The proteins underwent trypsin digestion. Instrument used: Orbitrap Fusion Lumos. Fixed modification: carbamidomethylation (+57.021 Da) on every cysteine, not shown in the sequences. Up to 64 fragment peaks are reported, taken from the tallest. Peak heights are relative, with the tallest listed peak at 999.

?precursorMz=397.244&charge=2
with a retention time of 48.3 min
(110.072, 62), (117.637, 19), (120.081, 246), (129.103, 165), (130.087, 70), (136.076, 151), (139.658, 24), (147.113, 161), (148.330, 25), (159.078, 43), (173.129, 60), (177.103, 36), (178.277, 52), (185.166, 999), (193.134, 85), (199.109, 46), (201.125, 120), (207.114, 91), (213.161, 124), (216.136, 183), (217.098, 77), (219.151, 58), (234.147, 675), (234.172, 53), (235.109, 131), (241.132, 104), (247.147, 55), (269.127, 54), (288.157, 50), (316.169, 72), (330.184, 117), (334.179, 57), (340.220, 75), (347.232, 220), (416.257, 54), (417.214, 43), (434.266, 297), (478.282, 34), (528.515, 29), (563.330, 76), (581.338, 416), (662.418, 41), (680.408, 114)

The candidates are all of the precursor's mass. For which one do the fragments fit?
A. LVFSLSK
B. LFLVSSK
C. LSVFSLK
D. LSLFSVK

A: LVFSLSK.

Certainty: firm
Ion assignments: 120.081 imm. F | 129.103 y(1)-H2O | 130.087 y(1)-NH3 | 147.113 y(1) | 173.129 internal-SL-CO | 185.166 a(2) | 201.125 internal-SL | 207.114 internal-FS-CO | 213.161 b(2) | 216.136 y(2)-H2O | 217.098 internal-FS-H2O | 219.151 internal-VF-CO | 234.147 y(2) | 235.109 internal-FS | 247.147 internal-VF | 288.157 internal-SLS | 316.169 internal-VFS-H2O | 334.179 internal-VFS | 347.232 y(3) | 416.257 y(4)-H2O | 434.266 y(4) | 563.330 y(5)-H2O | 581.338 y(5) | 680.408 y(6)